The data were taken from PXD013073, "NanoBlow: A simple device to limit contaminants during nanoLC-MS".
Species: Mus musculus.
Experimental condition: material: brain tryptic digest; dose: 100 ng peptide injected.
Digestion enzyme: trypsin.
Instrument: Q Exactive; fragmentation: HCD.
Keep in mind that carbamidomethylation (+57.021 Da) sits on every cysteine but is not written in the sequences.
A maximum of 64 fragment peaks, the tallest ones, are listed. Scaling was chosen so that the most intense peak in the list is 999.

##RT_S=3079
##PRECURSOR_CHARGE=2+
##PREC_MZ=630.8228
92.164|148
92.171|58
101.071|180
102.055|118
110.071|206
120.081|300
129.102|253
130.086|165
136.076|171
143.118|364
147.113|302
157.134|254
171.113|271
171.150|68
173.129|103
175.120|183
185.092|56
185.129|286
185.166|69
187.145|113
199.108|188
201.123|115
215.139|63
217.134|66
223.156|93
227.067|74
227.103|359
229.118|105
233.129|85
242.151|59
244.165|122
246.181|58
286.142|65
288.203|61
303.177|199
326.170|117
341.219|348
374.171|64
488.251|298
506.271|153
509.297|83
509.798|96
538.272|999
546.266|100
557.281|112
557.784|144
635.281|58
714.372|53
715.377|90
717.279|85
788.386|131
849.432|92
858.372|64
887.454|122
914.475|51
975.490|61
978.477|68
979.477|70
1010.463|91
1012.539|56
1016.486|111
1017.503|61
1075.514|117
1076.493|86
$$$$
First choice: FPEVELQDQR (95%)
Matched intensity: 21%; Protein: Isoform 1 of Serine/threonine-protein kinase B-raf (Braf, P28028-1); Position in protein: 366-375; Taxon: Mus musculus; Neutral mass: 1259.631 Da; Order taken from the database: E5-L6, Q7-D8
Peak assignments:
* 175.120 = y1
* 303.177 = y2
* 546.266 = y4
* 788.386 = y6
* 887.454 = y7
* 1016.486 = y8
* 557.281 = y9++
* 374.171 = b3
* 715.377 = b6
* 217.134 = a2
* 101.071 = imm Q
* 102.055 = imm E
* 120.081 = imm F
* 557.784 = y9++ isotope